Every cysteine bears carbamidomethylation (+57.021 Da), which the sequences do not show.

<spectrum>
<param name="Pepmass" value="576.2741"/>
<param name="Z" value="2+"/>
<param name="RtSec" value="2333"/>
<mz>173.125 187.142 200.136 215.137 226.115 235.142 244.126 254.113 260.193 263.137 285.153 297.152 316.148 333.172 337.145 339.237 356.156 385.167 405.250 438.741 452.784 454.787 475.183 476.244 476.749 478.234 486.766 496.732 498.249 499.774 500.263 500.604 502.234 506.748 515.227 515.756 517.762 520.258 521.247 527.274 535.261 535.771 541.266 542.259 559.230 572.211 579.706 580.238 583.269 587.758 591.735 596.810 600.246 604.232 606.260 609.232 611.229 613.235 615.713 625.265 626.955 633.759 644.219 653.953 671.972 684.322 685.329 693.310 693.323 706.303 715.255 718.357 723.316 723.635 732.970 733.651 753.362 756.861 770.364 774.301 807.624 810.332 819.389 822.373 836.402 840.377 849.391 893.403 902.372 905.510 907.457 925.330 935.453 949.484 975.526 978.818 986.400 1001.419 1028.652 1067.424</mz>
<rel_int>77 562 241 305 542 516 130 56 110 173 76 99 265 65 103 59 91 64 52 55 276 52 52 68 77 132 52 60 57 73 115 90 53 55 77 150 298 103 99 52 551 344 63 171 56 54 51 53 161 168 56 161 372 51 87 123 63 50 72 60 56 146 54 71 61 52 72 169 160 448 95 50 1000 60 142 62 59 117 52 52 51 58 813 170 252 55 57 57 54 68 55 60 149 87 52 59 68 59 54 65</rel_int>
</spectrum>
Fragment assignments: 723.316 is y7, 819.389 is b8, 706.303 is y7-NH3, 316.148 is b3, 836.402 is y8, 521.247 is y5, 949.484 is y9, 333.172 is y3, 498.249 is b5-H2O
Interpretation: SDLISDTSGEK
Assignment confidence: 0.99
Modified residues: none
Molecular formula: C46H78N12O22
Error: -1.5 ppm
Backbone bonds with an ion: 5 of 10
Protein: Type III restriction-modification system subunit M (CSP5_1793, A0A1N5WEP3)
Measured neutral mass: 1150.534 Da

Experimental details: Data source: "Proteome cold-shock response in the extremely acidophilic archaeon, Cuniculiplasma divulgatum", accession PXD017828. The sample originates from Cuniculiplasma divulgatum. The study asks how the acidophilic archaeon Cuniculiplasma divulgatum responds to a short cold shock. Triplicate exponential cultures grown at 37 °C were split; one half was placed at 0 °C for 3 h while the other half stayed at 37 °C, and intracellular proteomes were compared by label-free quantification. Conditions of this sample: strain: S5 (JCM 30642T); material: cells; medium: modified DSMZ medium 88. The digesting enzyme was trypsin.